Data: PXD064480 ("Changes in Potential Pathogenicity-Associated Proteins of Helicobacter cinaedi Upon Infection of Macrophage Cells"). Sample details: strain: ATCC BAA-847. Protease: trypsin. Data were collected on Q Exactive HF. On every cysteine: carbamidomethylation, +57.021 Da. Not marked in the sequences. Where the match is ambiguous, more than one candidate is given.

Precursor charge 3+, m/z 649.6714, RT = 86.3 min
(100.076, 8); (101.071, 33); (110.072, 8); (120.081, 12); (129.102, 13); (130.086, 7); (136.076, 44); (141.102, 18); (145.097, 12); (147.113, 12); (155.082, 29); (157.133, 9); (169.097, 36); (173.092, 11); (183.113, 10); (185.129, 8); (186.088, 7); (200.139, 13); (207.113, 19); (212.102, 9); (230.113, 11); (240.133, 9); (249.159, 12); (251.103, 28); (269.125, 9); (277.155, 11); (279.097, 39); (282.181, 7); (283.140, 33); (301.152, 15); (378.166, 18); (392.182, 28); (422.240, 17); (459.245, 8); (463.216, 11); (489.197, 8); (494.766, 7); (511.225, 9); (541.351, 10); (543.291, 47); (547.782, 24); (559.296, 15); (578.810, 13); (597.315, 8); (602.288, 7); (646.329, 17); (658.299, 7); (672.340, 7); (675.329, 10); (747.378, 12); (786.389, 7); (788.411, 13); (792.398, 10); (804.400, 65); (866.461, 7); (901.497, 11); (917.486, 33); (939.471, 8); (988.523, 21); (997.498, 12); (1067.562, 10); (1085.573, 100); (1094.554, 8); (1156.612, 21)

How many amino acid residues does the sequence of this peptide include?
19 residues in total.

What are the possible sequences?
ATQVDYLAPAIGTSHGAFK
Estimated confidence: very strong
Other possibilities: n/a

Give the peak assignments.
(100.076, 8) ?; (101.071, 33) imm(Q); (110.072, 8) imm(H); (120.081, 12) imm(F); (129.102, 13) y1-H2O; (130.086, 7) y1-NH3; (136.076, 44) imm(Y); (141.102, 18) AP-CO internal; (145.097, 12) a2; (147.113, 12) y1; (155.082, 29) b2-H2O; (157.133, 9) LA-CO internal; (169.097, 36) AP internal; (173.092, 11) b2; (183.113, 10) y3 2+; (185.129, 8) LA internal; (186.088, 7) ?; (200.139, 13) ?; (207.113, 19) ?; (212.102, 9) TQ-H2O internal; (230.113, 11) TQ internal; (240.133, 9) APA internal; (249.159, 12) ?; (251.103, 28) DY-CO internal; (269.125, 9) ?; (277.155, 11) y2-NH3; (279.097, 39) DY internal; (282.181, 7) LAP internal; (283.140, 33) b3-H2O; (301.152, 15) b3; (378.166, 18) VDY internal; (392.182, 28) DYL internal; (422.240, 17) y4; (459.245, 8) y9 2+; (463.216, 11) DYLA internal; (489.197, 8) ?; (494.766, 7) y10 2+; (511.225, 9) ?; (541.351, 10) ?; (543.291, 47) y11 2+; (547.782, 24) ?; (559.296, 15) y5; (578.810, 13) y12 2+; (597.315, 8) ?; (602.288, 7) ?; (646.329, 17) y6; (658.299, 7) ?; (672.340, 7) ?; (675.329, 10) ?; (747.378, 12) y7; (786.389, 7) y8-H2O; (788.411, 13) ?; (792.398, 10) ?; (804.400, 65) y8; (866.461, 7) ?; (901.497, 11) ?; (917.486, 33) y9; (939.471, 8) ?; (988.523, 21) y10; (997.498, 12) ?; (1067.562, 10) y11-H2O; (1085.573, 100) y11; (1094.554, 8) ?; (1156.612, 21) y12

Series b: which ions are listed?
b2 and b3.